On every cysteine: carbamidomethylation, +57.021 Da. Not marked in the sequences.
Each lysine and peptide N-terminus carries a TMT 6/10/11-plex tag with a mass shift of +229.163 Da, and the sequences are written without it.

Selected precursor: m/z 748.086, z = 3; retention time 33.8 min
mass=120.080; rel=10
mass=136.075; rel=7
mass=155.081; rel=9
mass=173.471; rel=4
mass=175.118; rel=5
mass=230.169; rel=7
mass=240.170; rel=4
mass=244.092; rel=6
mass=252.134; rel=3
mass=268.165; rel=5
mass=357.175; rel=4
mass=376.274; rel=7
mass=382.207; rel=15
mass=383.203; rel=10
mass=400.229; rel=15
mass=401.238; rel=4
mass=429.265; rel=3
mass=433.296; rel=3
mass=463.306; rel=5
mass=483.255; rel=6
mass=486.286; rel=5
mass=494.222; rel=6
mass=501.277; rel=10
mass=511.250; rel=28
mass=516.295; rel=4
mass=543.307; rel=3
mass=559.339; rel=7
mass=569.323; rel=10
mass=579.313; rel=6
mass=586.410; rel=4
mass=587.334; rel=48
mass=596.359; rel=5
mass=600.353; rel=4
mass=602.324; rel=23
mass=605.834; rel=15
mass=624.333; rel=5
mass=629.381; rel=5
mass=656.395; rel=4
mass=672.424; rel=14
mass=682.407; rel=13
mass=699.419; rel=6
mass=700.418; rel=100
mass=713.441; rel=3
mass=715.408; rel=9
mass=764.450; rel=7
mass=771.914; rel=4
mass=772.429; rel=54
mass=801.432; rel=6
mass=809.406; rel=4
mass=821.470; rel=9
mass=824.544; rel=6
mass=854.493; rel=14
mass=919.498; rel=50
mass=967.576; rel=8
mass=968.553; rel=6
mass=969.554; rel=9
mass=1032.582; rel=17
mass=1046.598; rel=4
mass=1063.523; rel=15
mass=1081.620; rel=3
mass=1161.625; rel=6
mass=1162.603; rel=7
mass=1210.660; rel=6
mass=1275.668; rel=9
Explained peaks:
- 120.080: F immonium
- 155.081: internal PG
- 175.118: y1
- 230.169: intact tag
- 244.092: internal NE
- 268.165: internal IPG
- 357.175: internal LNE
- 382.207: internal PGLN
- 383.203: y3-NH3
- 400.229: y3
- 429.265: b3
- 486.286: b4
- 501.277: y4
- 511.250: internal PGLNE
- 559.339: a5
- 569.323: b5-H2O
- 587.334: b5
- 602.324: y5
- 624.333: internal PGLNEL
- 672.424: a6
- 682.407: b6-H2O
- 700.418: b6
- 715.408: y6
- 771.914: y14 2+
- 772.429: y7
- 854.493: b8
- 919.498: y8
- 967.576: b9
- 1032.582: y9
- 1081.620: b10
- 1161.625: y10
- 1210.660: b11
- 1275.668: y11
Candidate: GAAGTIPGLNELFGITTPQR
Chance of being right: 0.99
Calculated monoisotopic mass: 2241.2320 Da; Explained intensity: 75%; Bond coverage: 15 of 19; Precursor neutral mass: 2241.236 Da; Residues whose order the peaks leave open: G1-A3, P7-G8, P18-Q19

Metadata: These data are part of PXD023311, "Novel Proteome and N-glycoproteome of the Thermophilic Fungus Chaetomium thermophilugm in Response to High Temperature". Species sampled: Thermochaetoides thermophila. Experimental condition: strain: CGMCC 3.17990; material: mycelium; medium: CCM medium; time: 3 days growth; temperature: 30, 50 and 55 °C mixed in one TMT set; fraction: 10. The digesting enzyme was trypsin. Acquisition: HCD on Q Exactive Plus.